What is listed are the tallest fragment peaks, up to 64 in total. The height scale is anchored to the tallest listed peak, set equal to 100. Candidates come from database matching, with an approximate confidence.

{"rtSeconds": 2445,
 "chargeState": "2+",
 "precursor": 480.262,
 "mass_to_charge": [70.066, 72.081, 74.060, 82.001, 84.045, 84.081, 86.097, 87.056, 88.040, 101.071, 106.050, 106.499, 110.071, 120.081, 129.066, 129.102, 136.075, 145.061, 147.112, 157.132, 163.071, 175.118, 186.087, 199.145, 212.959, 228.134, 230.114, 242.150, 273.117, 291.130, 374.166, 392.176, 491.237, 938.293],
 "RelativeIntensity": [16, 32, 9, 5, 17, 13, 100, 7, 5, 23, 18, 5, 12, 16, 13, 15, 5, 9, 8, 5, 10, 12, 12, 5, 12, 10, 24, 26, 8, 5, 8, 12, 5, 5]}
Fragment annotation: {"106.050": "y1 +S", "163.071": "y2 +G", "291.130": "y3 +Q", "392.176": "y4 +T", "129.066": "b2 +GA", "242.150": "b3 +I", "88.040": "y1-H2O", "145.061": "y2-H2O", "273.117": "y3-H2O", "374.166": "y4-H2O", "101.071": "a2", "186.087": "int. QG", "199.145": "int. VV", "228.134": "int. QV", "230.114": "int. TQ", "72.081": "imm V", "74.060": "imm T", "84.045": "imm Q-NH3", "86.097": "imm L/I"}
Peptide call: GAIQVVTQGS [99%]
Formula: C40H70N12O15
Bond coverage: 6 of 9
From protein: D-3-phosphoglycerate dehydrogenase (PHGDH, Q5EAD2)
Protein positions: 352-361

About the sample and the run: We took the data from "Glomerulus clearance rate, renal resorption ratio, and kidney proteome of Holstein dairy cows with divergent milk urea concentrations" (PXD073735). Species sampled: Bos taurus. The study asks why Holstein dairy cows with high milk urea concentrations have lower renal clearance of urea, uric acid and creatinine. It compares renal clearance and the kidney cortex and medulla proteome of 9 high-milk-urea cows with 9 low-milk-urea cows kept on the same diet. Conditions of this sample: strain: German Holstein; material: kidney cortex and medulla; medium: total mixed ration, 15% crude protein. Peptides were generated by digestion with trypsin. Instrument for these spectra: Q Exactive HF.